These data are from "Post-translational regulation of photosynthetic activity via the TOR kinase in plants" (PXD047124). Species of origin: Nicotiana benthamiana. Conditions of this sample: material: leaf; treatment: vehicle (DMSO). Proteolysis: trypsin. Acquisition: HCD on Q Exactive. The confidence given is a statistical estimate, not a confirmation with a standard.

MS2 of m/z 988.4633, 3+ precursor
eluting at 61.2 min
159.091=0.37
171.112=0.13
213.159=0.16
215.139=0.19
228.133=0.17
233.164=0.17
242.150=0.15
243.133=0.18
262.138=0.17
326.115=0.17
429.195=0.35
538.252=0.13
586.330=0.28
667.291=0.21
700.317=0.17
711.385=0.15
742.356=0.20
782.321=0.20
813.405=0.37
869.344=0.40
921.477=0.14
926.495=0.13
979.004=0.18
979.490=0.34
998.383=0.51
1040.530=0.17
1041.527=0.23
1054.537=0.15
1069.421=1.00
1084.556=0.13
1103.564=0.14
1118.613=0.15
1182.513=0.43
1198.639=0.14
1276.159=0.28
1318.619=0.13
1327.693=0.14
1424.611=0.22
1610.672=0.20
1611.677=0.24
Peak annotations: y2 +DK (262.138); y4 +FE (538.252); y5 +E (667.291); y6 +D (782.321); y7 +S (869.344); y8 +E (998.383); y9 +A (1069.421); y10 +L (1182.513); y12 +NQ (1424.611); y14 +DA (1610.672); b2 +IE (243.133); b4 +DA (429.195); b7 +IEA (742.356); b8 +A (813.405); b9 +I (926.495); b10 +Q (1054.537); a2 (215.139); IQ internal (242.150); immonium W (159.091); y14 isotope (1611.677)
Match: IEDAIEAAIQWLDANQLAESDEFEDK
ID confidence: secure
Mods: none; Elemental formula: C129H195N31O49; Precursor mass error: -1.3 ppm; Matched intensity: 62%; Protein: Heat shock cognate 70 kDa protein 2-like (LOC104233462, A0A1U7XDX7); Precursor neutral mass: 2962.368 Da